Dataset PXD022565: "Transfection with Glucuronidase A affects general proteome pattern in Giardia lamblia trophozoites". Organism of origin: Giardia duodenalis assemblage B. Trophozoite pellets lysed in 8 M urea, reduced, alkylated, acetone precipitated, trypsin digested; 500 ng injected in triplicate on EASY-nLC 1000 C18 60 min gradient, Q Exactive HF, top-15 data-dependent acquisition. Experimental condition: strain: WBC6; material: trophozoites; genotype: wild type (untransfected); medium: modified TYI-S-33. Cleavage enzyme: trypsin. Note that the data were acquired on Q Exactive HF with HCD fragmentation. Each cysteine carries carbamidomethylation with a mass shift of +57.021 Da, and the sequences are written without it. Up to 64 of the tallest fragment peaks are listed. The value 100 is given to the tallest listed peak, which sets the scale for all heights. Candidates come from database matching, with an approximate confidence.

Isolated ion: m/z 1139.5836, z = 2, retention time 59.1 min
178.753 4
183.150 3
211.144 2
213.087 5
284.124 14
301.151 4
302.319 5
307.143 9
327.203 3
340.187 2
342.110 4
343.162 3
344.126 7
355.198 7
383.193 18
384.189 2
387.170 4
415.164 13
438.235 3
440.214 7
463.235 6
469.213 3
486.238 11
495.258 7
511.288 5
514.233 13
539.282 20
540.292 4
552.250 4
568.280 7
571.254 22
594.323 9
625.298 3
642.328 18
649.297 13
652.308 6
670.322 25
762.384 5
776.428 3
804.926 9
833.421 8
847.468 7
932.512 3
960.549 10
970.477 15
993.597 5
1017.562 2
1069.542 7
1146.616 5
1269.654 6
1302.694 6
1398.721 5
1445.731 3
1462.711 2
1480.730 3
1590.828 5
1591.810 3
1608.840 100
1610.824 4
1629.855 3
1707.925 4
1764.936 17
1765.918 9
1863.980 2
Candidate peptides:
- MPDAVGVPIESIVHAIGEGVCK | secure
Calculated mass: 2277.1497 Da
Backbone bonds with an ion: 14 of 21
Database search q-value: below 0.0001
Precursor neutral mass: 2277.153 Da
Peaks accounted for: 183.150 (internal PI-28) | 211.144 (internal PI) | 213.087 (internal PD) | 284.124 (internal PDA) | 307.143 (y2) | 327.203 (internal AVGV) | 340.187 (internal PIE) | 343.162 (internal DAVG) | 344.126 (b3) | 383.193 (internal PDAV) | 387.170 (a4) | 415.164 (b4) | 440.214 (internal PDAVG) | 463.235 (y4) | 486.238 (a5) | 514.233 (b5) | 539.282 (internal PDAVGV) | 571.254 (b6) | 642.328 (a7) | 649.297 (y6) | 652.308 (b7-18) | 670.322 (b7) | 762.384 (y7) | 804.926 (y15^2) | 833.421 (y8) | 932.512 (y18^2) | 970.477 (y9) | 1069.542 (y10) | 1269.654 (y12) | 1398.721 (y13) | 1445.731 (b14) | 1590.828 (y15-18) | 1591.810 (y15-17) | 1608.840 (y15) | 1629.855 (b16) | 1707.925 (y16) | 1764.936 (y17) | 1863.980 (y18)